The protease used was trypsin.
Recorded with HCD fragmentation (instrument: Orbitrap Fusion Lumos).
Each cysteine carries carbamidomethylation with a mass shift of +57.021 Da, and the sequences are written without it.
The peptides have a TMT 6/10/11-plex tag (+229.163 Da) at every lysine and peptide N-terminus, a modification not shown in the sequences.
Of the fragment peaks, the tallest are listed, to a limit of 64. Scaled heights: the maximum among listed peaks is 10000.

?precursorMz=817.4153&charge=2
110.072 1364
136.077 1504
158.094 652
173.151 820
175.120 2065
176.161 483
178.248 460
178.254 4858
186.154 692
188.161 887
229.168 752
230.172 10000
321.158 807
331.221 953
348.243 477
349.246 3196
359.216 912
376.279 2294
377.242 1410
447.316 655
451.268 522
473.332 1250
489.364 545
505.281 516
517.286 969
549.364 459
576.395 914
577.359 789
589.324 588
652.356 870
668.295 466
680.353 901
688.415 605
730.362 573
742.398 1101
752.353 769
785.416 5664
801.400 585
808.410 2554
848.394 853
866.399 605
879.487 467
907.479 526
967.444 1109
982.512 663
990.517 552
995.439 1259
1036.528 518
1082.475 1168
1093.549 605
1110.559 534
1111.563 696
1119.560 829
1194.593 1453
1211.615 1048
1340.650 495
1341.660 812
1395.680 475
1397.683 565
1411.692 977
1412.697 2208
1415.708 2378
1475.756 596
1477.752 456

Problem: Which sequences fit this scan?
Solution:
- ETGYQVM(ox)ELYR: 99%

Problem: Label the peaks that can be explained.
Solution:
* 136.077 = imm(Y)
* 158.094 = y1-17
* 175.120 = y1
* 230.172 = whole tag
* 321.158 = y2-17
* 331.221 = a1
* 359.216 = b1
* 451.268 = y3
* 517.286 = b3
* 652.356 = a4
* 680.353 = b4
* 785.416 = parent-64(2+)
* 808.410 = b5
* 879.487 = a6
* 907.479 = b6
* 990.517 = b7-64
* 1110.559 = y9-64
* 1111.563 = y9-64 isotope
* 1119.560 = b8-64
* 1211.615 = y10-64

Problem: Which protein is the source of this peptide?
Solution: Dihydroxy-acid dehydratase (ilvD, B8FU95), residues 230 to 240.

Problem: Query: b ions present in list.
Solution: b1, b3, b4, b5 and b6.